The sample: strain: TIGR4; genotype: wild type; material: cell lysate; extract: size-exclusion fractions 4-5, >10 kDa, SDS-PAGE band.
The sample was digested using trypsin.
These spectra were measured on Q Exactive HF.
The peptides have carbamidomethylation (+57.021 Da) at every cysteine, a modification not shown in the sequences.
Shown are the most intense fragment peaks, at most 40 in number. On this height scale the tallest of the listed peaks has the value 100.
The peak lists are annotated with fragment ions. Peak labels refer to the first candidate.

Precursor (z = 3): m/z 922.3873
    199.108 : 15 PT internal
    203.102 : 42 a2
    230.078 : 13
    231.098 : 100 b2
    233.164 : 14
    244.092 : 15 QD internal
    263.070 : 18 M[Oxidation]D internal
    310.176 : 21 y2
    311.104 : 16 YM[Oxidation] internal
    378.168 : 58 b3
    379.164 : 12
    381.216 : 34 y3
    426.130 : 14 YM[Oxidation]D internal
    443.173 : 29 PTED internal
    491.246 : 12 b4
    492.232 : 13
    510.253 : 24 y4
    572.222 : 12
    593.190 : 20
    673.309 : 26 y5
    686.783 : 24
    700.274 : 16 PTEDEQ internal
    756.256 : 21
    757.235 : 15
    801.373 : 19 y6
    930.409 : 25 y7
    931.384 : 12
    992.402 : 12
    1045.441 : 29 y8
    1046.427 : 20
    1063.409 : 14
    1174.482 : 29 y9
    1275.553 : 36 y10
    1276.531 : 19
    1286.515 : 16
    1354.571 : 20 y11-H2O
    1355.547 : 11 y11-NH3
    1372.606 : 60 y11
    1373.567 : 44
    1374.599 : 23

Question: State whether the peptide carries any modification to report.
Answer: Yes, it bears oxidation on M6.

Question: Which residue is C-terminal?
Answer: Lysine, written K.

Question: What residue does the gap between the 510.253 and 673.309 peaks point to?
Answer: A gap of 163.056 fits tyrosine (Y), residue mass 163.063.

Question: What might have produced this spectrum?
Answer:
- TEFLYM[Oxidation]DSQDFPTEDEQYEAYK (confidence 0.99)